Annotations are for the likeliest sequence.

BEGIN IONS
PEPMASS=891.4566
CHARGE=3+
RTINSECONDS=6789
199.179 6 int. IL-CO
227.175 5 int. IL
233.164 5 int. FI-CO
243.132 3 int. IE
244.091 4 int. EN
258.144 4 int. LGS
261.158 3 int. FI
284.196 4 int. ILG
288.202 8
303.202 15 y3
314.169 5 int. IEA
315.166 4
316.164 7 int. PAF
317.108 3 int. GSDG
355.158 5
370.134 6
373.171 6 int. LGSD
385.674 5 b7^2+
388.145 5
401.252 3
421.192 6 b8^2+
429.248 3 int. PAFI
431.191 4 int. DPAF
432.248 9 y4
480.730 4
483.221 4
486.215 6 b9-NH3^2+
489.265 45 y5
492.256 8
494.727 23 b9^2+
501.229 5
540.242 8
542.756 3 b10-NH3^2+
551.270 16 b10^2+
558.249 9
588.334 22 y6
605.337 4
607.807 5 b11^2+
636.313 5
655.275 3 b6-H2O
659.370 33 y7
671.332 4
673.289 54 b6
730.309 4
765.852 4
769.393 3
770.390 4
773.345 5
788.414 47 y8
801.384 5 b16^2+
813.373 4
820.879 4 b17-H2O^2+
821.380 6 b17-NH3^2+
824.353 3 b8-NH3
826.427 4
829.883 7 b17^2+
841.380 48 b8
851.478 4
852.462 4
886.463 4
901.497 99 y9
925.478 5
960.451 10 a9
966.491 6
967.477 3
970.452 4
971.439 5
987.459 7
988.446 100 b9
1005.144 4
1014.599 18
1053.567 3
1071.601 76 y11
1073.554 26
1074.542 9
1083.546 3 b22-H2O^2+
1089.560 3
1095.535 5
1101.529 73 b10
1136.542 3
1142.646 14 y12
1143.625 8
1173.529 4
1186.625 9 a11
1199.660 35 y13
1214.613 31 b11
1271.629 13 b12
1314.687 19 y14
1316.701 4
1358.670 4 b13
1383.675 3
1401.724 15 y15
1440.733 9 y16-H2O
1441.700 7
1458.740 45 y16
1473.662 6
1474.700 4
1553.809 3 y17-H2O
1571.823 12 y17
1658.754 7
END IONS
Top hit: ARSENDPAFILGSDGAGIIEAVGEGVK
Probability correct: 99%
PTMs: none
Monoisotopic mass: 2671.3453 Da
Precursor error: +1.0 ppm
Bonds covered: 19 of 26
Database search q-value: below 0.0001
Organism: Bacillus atrophaeus
Order not fixed by the main ion series: A1-D6, G25-K27

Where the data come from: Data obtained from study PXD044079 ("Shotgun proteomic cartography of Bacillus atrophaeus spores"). The material is from Bacillus atrophaeus ATCC 9372. Enzyme used for proteolysis: trypsin. Instrument for these spectra: Q Exactive HF.